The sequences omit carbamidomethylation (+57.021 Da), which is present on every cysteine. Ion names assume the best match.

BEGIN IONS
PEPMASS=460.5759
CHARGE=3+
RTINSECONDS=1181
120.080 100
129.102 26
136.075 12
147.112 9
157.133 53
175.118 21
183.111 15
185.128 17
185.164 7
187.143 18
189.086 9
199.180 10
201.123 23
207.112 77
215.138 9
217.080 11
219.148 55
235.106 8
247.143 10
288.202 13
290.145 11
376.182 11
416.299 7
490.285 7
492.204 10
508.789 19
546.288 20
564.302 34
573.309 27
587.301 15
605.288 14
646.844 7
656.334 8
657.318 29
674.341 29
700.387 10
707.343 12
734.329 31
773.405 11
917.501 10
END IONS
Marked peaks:
120.080 → immonium F
175.118 → y1
207.112 → a2
235.106 → b2
288.202 → y2
376.182 → FEV internal
416.299 → y3
508.789 → y8^2
564.302 → y9-H2O^2
573.309 → y9^2
646.844 → y10^2
917.501 → y7
Top hit: SFEVDEEKKLR 99%
Modified residues: none; Calculated monoisotopic mass: 1378.7092 Da; Precursor mass error: -2.4 ppm; Source protein: Small ribosomal subunit protein eS6 (rps-6, Q9NEN6); Position in protein: 15-25; Measured neutral mass: 1378.706 Da; Order not fixed by the main ion series: D5-K8

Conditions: Species of origin: Caenorhabditis elegans. The sample: material: embryos; treatment: heat stress (26 °C); extract: GFP-Trap immunoprecipitation. Digestion was done with trypsin. Fragment spectra were generated by HCD and measured on Orbitrap Exploris 480.